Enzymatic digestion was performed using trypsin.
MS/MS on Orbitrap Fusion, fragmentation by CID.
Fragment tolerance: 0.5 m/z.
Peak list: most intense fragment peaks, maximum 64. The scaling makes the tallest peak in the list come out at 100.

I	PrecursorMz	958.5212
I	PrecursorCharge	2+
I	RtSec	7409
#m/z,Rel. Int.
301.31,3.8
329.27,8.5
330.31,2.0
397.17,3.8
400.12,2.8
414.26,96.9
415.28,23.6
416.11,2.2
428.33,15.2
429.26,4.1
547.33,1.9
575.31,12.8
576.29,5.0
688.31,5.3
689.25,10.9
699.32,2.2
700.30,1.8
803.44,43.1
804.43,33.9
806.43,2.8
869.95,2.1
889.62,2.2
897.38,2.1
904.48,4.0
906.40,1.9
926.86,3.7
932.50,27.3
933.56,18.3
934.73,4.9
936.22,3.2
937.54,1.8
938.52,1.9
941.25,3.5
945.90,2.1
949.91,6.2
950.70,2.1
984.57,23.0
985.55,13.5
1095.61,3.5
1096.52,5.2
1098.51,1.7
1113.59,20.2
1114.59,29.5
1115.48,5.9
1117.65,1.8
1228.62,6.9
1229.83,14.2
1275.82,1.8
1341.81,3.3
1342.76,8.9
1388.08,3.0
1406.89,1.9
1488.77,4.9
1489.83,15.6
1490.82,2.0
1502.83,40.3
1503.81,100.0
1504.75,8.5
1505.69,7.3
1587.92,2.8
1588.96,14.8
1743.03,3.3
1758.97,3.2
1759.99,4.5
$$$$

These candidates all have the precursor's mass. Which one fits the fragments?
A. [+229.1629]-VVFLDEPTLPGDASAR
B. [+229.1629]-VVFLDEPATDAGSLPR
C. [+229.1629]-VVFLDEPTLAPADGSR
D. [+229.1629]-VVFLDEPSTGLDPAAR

Answer: D

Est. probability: 99%
Fragment assignments: 301.31 -> a1, 329.27 -> b1, 397.17 -> y4-17, 414.26 -> y4, 415.28 -> y4+i, 428.33 -> b2, 429.26 -> b2+i, 547.33 -> a3, 575.31 -> b3, 576.29 -> b3+i, 699.32 -> y7, 803.44 -> b5, 904.48 -> a6, 932.50 -> b6, 933.56 -> b6+i, 984.57 -> y10, 985.55 -> y10+i, 1095.61 -> y11-18, 1096.52 -> y11-17, 1113.59 -> y11, 1228.62 -> y12, 1341.81 -> y13, 1488.77 -> y14, 1502.83 -> b12, 1587.92 -> y15